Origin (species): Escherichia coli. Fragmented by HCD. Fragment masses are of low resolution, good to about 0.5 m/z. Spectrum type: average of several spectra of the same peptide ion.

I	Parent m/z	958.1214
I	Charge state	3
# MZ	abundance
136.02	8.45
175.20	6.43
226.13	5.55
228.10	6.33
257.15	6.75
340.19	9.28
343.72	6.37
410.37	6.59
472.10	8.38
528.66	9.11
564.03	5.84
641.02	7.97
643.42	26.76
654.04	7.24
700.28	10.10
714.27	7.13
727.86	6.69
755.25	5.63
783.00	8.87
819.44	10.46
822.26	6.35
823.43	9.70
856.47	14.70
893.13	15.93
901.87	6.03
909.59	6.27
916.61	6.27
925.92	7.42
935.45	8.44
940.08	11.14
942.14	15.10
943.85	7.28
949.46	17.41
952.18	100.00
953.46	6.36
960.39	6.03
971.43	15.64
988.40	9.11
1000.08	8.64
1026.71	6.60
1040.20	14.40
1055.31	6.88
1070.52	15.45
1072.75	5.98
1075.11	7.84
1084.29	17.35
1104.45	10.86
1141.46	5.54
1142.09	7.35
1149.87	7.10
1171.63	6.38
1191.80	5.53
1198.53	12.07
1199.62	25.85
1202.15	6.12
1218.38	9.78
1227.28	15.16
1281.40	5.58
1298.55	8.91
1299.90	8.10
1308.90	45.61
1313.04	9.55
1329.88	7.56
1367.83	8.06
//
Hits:
1. QQYGNDDRPLQSGTIEVDNVSFAYR | almost certain
Modifications: none
Elemental formula: C123H186N36O44
Calculated monoisotopic mass: 2871.3424 Da
Cleavages seen: 12 of 24
Order taken from the database: R8-I15, N19-V20, S21-Y24
Assigned peaks: 136.02 is imm(Y), 175.20 is y(1), 257.15 is b(2), 643.42 is y(5), 856.47 is y(7), 893.13 is b(16)-18^2, 901.87 is b(16)^2, 949.46 is a(8), 953.46 is y(8)-18, 960.39 is b(8)-17, 971.43 is y(8), 1000.08 is b(18)-18^2, 1026.71 is y(18)^2, 1070.52 is y(9), 1075.11 is y(19)-18^2, 1084.29 is y(19)^2, 1141.46 is y(20)^2, 1198.53 is y(21)^2, 1199.62 is y(10), 1218.38 is y(22)-18^2, 1227.28 is y(22)^2, 1298.55 is b(11)-17, 1299.90 is y(23)-18^2, 1308.90 is y(23)^2